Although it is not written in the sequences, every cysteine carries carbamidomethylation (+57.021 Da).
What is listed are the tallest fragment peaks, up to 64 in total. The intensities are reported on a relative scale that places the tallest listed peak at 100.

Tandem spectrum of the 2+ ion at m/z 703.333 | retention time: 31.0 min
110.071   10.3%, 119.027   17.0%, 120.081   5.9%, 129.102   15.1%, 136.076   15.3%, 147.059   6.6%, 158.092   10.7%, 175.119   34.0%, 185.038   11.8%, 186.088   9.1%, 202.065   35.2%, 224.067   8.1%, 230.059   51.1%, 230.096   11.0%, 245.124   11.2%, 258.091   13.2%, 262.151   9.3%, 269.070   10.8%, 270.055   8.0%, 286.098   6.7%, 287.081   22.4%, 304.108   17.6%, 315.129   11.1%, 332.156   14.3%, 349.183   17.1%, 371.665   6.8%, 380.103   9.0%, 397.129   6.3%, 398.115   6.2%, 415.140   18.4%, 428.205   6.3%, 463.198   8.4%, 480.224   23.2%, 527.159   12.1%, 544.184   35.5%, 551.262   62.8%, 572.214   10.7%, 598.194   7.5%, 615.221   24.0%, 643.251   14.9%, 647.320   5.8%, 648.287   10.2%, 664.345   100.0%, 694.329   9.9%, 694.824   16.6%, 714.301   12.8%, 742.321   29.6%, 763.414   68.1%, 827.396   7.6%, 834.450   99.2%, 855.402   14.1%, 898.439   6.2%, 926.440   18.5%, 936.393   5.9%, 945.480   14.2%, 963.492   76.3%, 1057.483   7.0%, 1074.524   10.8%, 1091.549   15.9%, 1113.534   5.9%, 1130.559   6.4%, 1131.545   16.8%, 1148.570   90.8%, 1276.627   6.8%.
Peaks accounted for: -
Sequence: no peptide assigned
Measured neutral mass: 1404.651 Da

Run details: Taxonomy: Homo sapiens. Experimental condition: strain: HEK293T; material: cells; genotype: overexpression of Flag-tagged Amuc_2172; treatment: bait: Flag-Amuc_2172; extract: anti-Flag immunoprecipitation. The protease used was trypsin. Measured on Orbitrap Fusion Lumos (HCD).